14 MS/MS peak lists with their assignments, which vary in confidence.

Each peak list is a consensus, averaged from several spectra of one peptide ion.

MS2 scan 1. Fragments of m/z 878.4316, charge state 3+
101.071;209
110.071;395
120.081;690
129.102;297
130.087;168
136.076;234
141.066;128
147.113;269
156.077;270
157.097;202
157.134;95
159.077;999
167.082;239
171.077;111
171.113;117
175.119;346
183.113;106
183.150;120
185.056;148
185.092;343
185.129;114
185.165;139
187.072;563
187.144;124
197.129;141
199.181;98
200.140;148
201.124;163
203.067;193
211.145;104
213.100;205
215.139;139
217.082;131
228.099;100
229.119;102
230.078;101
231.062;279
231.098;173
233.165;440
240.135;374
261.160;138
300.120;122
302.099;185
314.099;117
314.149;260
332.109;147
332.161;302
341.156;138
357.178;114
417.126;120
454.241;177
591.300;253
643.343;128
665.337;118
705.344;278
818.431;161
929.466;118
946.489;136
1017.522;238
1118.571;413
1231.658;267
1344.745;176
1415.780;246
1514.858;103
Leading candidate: DAN[+0.9840]DTGSTEVQVALLTAQINHLQGH
Confidence in the match: near certain, 99%
Molecular formula: C110H177N33O42
Bonds covered: 17 of 24
Ions assigned: 159.08 a2+ | 187.07 b2+ | 1118.57 y10+ | 110.07 Imm-H | 231.06 N[+0.9840]D internal | 705.34 y6+ | 156.08 y1+ | 1231.66 y11+ | 591.30 y5+ | 1415.78 y13+ | 1017.52 y9+ | 101.07 Imm-Q | 213.10 y2+ | 203.07 N[+0.9840]D-CO internal | 302.10 b3+ | 454.24 y4+ | 1344.75 y12+ | 231.10 TE internal | 201.12 EV-CO internal | 818.43 y7+ | 332.11 N[+0.9840]DT internal | 197.13 LT-H2O internal | 215.14 LT internal | 341.16 y3+ | 946.49 y8+ | 217.08 DT internal | 187.14 LT-CO internal | 417.13 b4+ | 929.47 y8-NH3+ | 314.10 N[+0.9840]DT-H2O internal | 171.11 VA internal | 357.18 EVQ internal | 185.13 AL internal | 1514.86 y14+ | 229.12 EV internal | 157.13 AL-CO internal

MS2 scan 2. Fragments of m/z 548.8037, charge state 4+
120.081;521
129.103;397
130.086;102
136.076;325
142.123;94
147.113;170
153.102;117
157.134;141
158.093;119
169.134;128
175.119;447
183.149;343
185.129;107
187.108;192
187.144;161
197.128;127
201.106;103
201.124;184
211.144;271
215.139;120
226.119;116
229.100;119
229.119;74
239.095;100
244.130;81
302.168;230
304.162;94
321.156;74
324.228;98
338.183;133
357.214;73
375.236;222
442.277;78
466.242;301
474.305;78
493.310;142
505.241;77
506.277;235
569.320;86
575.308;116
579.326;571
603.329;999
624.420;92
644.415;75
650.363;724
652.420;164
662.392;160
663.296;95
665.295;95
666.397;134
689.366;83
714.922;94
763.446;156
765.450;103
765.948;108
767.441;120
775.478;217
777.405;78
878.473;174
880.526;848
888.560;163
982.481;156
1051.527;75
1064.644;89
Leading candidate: DKLMASHPGLVVELVPMVTR
Confidence in the match: very likely, 90%
Molecular formula: C97H166N26O27S2
Bonds covered: 8 of 19
Ions assigned: 603.33 y5+ | 650.36 y18+++ | 175.12 y1+ | 506.28 y4+ | 302.17 y5++ | 375.24 y3+ | 158.09 y1-NH3+ | 575.31 b11++ | 226.12 b2-H2O+ | 689.37 b13++ | 244.13 b2+ | 357.21 b3+

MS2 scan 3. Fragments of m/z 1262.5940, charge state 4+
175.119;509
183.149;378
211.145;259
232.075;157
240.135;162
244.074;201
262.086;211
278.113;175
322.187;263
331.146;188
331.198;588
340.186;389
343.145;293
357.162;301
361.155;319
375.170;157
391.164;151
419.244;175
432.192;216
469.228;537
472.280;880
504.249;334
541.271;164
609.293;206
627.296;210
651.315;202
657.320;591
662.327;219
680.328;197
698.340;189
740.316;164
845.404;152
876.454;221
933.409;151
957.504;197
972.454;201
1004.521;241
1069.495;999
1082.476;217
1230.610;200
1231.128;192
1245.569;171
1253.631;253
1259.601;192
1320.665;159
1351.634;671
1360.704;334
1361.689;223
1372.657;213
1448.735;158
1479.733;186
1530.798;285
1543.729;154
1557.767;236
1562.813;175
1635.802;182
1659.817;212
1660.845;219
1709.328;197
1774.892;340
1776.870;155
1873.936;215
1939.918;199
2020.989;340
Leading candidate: C[+57.0215]TVAC[+57.0215]M[+15.9949]PVPIEEASAFGVMAVDENDKIIEFVEKPANPPSMPNDPSK
Confidence in the match: long shot, 35%
Alternatives: C[+57.0215]TVAC[+57.0215]MPVPIEEASAFGVM[+15.9949]AVDENDKIIEFVEKPANPPSMPNDPSK (long shot, 25%); anything else (toss-up, 40%)
Ions assigned (top candidate): 1069.50 y10+ | 1351.63 y13+ | 657.32 y6+ | 331.20 y3+ | 469.23 PIEE internal | 340.19 PIE internal | 361.16 b3+ | 343.15 b3-H2O+ | 432.19 b4+ | 262.09 b2+ | 627.30 PIEEAS internal | 244.07 b2-H2O+ | 972.45 y9+ | 331.15 VAC[+57.0215] internal | 1479.73 y14+

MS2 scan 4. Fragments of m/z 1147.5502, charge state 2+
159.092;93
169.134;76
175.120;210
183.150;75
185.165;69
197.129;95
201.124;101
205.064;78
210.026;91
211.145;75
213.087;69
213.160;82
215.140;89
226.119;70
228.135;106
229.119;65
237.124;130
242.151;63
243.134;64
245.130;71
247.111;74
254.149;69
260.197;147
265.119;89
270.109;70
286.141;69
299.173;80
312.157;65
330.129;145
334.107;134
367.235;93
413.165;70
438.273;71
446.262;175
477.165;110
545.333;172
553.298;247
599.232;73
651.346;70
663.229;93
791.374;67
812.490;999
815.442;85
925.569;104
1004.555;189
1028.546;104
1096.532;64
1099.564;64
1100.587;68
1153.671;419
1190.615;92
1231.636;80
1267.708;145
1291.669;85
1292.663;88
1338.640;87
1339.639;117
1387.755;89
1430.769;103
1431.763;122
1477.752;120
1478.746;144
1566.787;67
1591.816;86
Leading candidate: DDVM[+15.9949]GESLYN[+0.9840]PMLPGIVADLK
Confidence in the match: near certain, 99%
Molecular formula: C100H160N22O35S2
Bonds covered: 10 of 20
Ions assigned: 812.49 y8+ | 1153.67 y11+ | 553.30 PGIVAD internal | 446.26 y4+ | 545.33 y5+ | 260.20 y2+ | 330.13 b3+ | 334.11 M[+15.9949]GE internal | 1431.76 y13+ | 477.17 b4+ | 925.57 y9+ | 367.24 PGIV internal | 663.23 b6+ | 599.23 b6-CH4SO+ | 438.27 PGIVA internal | 413.17 b4-CH4SO+ | 286.14 VAD internal

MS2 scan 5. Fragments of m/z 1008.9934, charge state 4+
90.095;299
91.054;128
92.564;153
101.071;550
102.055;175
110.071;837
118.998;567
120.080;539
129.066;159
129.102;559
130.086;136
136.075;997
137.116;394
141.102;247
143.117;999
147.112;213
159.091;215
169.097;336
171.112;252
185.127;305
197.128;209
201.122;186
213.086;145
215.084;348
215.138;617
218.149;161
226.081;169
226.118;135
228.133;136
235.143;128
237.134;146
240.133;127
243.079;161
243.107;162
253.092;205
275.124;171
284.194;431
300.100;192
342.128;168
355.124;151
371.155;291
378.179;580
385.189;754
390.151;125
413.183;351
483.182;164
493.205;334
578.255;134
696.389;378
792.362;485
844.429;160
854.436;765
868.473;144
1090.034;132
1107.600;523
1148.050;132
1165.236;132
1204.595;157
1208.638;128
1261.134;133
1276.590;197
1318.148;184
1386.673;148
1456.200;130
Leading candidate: C[+39.9949]VGIQNEQLVHHDIIDAIENMKRPFKGDWLDC[+57.0215]AK
Confidence in the match: very likely, 90%
Bonds covered: 11 of 33
Ions assigned: 110.07 Imm-H | 385.19 a4+ | 378.18 y3+ | 129.10 y1-H2O+ | 101.07 Imm-Q | 120.08 Imm-F | 792.36 y6+ | 413.18 b4+ | 215.08 a2+ | 493.21 y4+ | 159.09 Imm-W | 147.11 y1+ | 300.10 b3+ | 201.12 y2-NH3+ | 1318.15 y22++ | 102.06 Imm-E | 243.08 b2+ | 218.15 y2+ | 1386.67 y23++ | 130.09 y1-NH3+ | 1090.03 y18++ | 390.15 HHD internal

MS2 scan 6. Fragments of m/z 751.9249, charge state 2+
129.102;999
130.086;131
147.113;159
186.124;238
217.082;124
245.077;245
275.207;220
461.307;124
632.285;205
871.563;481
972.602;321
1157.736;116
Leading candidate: DETGKTPVLTSVKK
Confidence in the match: near certain, 99%
Molecular formula: C65H115N17O23
Bonds covered: 7 of 13
Ions assigned: 129.10 y1-H2O+ | 871.56 y8+ | 972.60 y9+ | 245.08 b2+ | 186.12 GK internal | 275.21 y2+ | 632.29 b6+ | 147.11 y1+ | 130.09 y1-NH3+ | 461.31 y4+ | 217.08 a2+ | 1157.74 y11+

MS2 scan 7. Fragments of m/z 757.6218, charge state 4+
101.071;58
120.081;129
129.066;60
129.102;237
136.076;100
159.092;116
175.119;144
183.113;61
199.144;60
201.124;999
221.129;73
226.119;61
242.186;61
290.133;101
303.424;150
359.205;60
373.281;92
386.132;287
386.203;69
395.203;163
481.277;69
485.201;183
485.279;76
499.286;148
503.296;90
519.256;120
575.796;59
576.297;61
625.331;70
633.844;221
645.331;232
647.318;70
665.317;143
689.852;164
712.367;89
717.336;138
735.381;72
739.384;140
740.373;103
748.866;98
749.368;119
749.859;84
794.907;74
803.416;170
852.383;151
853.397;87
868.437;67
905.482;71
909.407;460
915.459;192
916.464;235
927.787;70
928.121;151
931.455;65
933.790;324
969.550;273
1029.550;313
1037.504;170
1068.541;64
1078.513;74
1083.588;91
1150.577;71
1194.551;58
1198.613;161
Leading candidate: DIGSVSRDTFNTEQVEVIKGPSGTDYGR
Confidence in the match: near certain, 99%
Molecular formula: C128H203N37O48
Bonds covered: 13 of 27
Ions assigned: 201.12 a2+ | 909.41 y9+ | 933.79 y26+++ | 803.42 y15++ | 1037.50 y10+ | 689.85 y13++ | 395.20 y3+ | 852.38 y8+ | 175.12 y1+ | 739.38 y14++ | 120.08 Imm-F | 519.26 y10++ | 136.08 Imm-Y | 853.40 y8+ 13C | 794.91 y15-NH3++ | 1078.51 b10+ | 1150.58 y11+ | 625.33 y12++ | 931.46 b9+ | 242.19 IK internal | 576.30 y11++ 13C | 575.80 y11++ | 101.07 Imm-Q

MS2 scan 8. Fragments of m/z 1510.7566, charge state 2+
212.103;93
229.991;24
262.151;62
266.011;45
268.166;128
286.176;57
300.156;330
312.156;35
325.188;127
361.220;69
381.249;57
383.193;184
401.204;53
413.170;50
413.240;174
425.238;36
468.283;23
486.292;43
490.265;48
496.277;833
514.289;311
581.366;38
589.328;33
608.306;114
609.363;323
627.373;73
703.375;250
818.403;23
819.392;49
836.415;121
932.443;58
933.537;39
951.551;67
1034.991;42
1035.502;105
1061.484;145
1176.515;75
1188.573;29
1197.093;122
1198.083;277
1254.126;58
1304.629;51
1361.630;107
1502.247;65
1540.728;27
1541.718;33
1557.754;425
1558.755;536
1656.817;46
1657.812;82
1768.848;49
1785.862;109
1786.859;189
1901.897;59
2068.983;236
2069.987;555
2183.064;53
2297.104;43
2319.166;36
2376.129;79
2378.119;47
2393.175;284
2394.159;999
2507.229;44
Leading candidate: DIALTIPN[+0.9840]LPADEVPVGKDENDNVEVSR
Confidence in the match: very likely, 95%
Molecular formula: C129H210N34O49
Bonds covered: 19 of 27
Ions assigned: 2394.16 y22+ | 496.28 b5-H2O+ | 2069.99 y19+ 13C | 1558.76 y14+ 13C | 1557.75 y14+ | 300.16 b3+ | 609.36 b6-H2O+ | 514.29 b5+ | 703.38 y6+ | 2068.98 y19+ | 1786.86 y16+ 13C | 413.24 b4+ | 1061.48 y9+ | 268.17 ALT-H2O internal | 1785.86 y16+ | 1361.63 y12+ | 1657.81 y15+ 13C | 2376.13 y22-H2O+ | 1176.52 y10+ | 627.37 b6+ | 361.22 y3+ | 1502.25 parent-NH3++ | 262.15 y2+ | 932.44 y8+ | 1254.13 y23++ | 286.18 ALT internal | 413.17 PADE internal | 1768.85 y16-NH3+ | 490.27 y4+ | 1656.82 y15+ | 2507.23 y23+ | 2297.10 y21+ | 486.29 a5+ | 1034.99 y19++ | 425.24 EVPV internal | 589.33 y5+ | 1541.72 y14-NH3+ 13C | 1188.57 y22-H2O++ | 1540.73 y14-NH3+ | 818.40 y7+

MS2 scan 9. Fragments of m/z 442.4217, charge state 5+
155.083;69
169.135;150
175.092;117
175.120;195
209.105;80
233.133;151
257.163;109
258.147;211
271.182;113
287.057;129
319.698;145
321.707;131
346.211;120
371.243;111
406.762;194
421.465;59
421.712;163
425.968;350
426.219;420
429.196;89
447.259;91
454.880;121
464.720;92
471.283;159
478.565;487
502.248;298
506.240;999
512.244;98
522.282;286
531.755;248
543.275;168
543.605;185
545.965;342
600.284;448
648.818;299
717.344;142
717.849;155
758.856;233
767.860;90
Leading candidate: AYRDLRDGDHYATLNTAQK
Confidence in the match: very likely, 90%
Molecular formula: C94H146N30O32
Bonds covered: 8 of 18
Ions assigned: 506.24 b4+ | 478.57 b12+++ | 600.28 b10++ | 531.76 b9++ | 758.86 b13-H2O++ | 258.15 y2-NH3+ | 717.85 b12++ 13C | 717.34 b12++ | 454.88 b11+++ | 346.21 y3+ | 257.16 y2-H2O+ | 512.24 b13+++ | 447.26 y4+ | 767.86 b13++

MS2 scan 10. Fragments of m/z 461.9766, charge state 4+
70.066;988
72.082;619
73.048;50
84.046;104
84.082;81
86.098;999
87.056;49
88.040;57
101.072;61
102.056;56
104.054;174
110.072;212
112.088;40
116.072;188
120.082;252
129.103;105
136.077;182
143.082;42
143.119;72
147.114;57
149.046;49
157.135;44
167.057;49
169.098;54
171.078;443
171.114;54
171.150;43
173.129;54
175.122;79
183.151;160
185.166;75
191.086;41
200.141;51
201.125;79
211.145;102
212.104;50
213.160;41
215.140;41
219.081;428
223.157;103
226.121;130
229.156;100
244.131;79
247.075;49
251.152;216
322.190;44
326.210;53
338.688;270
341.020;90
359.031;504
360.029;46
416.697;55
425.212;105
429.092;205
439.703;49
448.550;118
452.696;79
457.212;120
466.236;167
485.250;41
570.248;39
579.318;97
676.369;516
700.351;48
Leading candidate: DKNDEIVSMLGASYFR
Confidence in the match: very likely, 90%
Molecular formula: C80H125N21O27S
Bonds covered: 5 of 15
Ions assigned: 86.10 Imm-L/I | 72.08 Imm-V | 171.08 b3-NH3++ | 120.08 Imm-F | 136.08 Imm-Y | 104.05 Imm-M | 226.12 b2-H2O+ | 84.05 Imm-E-H2O | 84.08 Imm-K-NH3 | 175.12 y1+ | 244.13 b2+ | 88.04 a1+ | 102.06 Imm-E | 87.06 Imm-N | 700.35 y6+ | 322.19 y2+ | 485.25 y3+ | 112.09 Imm-R-NH3

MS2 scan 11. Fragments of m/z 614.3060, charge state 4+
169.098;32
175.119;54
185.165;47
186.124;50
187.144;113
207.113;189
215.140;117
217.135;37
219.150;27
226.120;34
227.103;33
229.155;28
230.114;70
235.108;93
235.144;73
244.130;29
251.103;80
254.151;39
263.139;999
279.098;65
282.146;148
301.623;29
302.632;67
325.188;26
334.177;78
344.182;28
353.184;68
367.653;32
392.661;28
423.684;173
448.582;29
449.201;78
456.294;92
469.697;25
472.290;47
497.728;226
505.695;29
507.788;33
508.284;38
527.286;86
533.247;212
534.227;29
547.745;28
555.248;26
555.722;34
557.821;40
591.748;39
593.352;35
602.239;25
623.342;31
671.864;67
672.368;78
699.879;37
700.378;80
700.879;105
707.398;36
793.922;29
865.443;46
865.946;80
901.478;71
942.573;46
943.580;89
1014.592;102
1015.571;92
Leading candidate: AYIDYVGSWGPMVLGHN[+0.9840]HPAIR
Confidence in the match: very likely, 90%
Molecular formula: C113H164N30O30S
Bonds covered: 10 of 21
Ions assigned: 207.11 a2+ | 700.88 y13++ 13C | 235.11 b2+ | 1015.57 y9+ | 456.29 y4+ | 700.38 y13++ | 865.95 y16++ 13C | 672.37 y12++ 13C | 671.86 y12++ | 175.12 y1+ | 865.44 y16++ | 557.82 y10++ | 508.28 y9++ | 593.35 y5+ | 623.34 y11++

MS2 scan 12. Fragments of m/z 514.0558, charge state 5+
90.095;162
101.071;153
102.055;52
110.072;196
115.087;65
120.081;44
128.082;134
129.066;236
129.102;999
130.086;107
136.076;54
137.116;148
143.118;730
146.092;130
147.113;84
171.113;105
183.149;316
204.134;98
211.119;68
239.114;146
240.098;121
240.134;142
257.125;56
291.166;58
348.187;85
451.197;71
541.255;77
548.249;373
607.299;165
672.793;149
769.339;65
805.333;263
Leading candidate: AVQQPIKAEEKPGRNDPC[+57.0215]PCGSGK
Confidence in the match: very likely, 90%
Molecular formula: C106H176N34O36S2
Bonds covered: 9 of 23
Ions assigned: 129.10 y1-H2O+ | 143.12 a2+ | 548.25 y6+ | 805.33 y8+ | 101.07 Imm-Q | 672.79 y13++ | 130.09 y1-NH3+ | 171.11 b2+ | 204.13 y2+ | 348.19 y4+ | 147.11 y1+ | 451.20 y5+ | 291.17 y3+ | 102.06 Imm-E

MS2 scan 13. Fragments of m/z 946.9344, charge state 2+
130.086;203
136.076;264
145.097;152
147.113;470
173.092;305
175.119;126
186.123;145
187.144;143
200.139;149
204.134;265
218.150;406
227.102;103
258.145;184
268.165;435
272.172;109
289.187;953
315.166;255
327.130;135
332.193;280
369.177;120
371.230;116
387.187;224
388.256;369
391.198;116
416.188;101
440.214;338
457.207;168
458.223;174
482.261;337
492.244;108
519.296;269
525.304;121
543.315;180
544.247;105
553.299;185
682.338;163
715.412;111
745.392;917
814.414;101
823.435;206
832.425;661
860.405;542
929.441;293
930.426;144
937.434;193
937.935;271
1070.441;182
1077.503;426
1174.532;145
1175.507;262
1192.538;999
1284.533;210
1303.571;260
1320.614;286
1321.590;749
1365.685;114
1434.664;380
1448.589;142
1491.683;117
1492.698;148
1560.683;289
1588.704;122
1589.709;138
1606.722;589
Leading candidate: ATIDGLEN[+0.9840]MN[+0.9840]SPEMVAAK
Confidence in the match: near certain, 99%
Molecular formula: C78H129N19O31S2
Bonds covered: 9 of 17
Ions assigned: 289.19 y3+ | 745.39 y7+ | 832.43 y8+ | 147.11 y1+ | 268.17 b3-H2O+ | 218.15 y2+ | 388.26 y4+ | 440.21 b5-H2O+ | 173.09 b2+ | 929.44 y9-H2O+ | 937.94 parent-H2O++ | 519.30 y5+ | 1175.51 y11-H2O+ | 387.19 TIDG internal | 130.09 y1-NH3+ | 553.30 b6-H2O+ | 458.22 b5+ | 457.21 PEMV internal | 682.34 b7-H2O+ | 145.10 a2+ | 200.14 y2-H2O+ | 930.43 y9-NH3+ | 371.23 y4-NH3+ | 227.10 PE internal | 814.41 y8-H2O+

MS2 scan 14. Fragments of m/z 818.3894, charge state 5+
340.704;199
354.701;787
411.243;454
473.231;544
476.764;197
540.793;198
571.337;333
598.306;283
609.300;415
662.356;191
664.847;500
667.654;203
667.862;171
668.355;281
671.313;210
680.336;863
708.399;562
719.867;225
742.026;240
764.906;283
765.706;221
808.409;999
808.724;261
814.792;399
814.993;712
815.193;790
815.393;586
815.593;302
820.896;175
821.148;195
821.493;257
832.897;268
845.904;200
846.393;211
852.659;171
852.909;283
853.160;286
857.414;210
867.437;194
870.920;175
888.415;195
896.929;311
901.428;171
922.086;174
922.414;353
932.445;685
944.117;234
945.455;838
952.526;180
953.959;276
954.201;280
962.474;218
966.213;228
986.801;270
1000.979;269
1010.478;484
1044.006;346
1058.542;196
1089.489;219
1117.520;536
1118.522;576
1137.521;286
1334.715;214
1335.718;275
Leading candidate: ARPFVHIMQDKDIEEN[+0.9840]YHAQFMEQALHQAGFETR
Confidence in the match: near certain, 99%
Molecular formula: C180H267N51O55S2
Bonds covered: 17 of 33
Ions assigned: 680.34 y6+ | 945.46 y8+ | 815.19 parent-NH3^5 13C | 354.70 b6++ | 814.99 parent-NH3^5 | 932.45 y16++ | 815.39 parent-NH3^5 13C2 | 708.40 b6+ | 473.23 y8++ | 411.24 b7++ | 609.30 y5+ | 814.79 parent-H2O^5 | 922.41 y23+++ | 571.34 b5+ | 896.93 y15++ | 815.59 parent-NH3^5 13C3 | 598.31 b10++ | 953.96 b16-H2O++ | 1000.98 y17++ | 832.90 y14++ | 808.72 b20+++ | 719.87 b12++ | 667.65 y17+++ | 540.79 b9++ | 476.76 b8++ | 1058.54 y9+ | 888.42 y15-NH3++ | 662.36 b11++ | 952.53 b8+ | 901.43 b22+++

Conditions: Sample source (organism): Escherichia coli. Fragmentation method: HCD.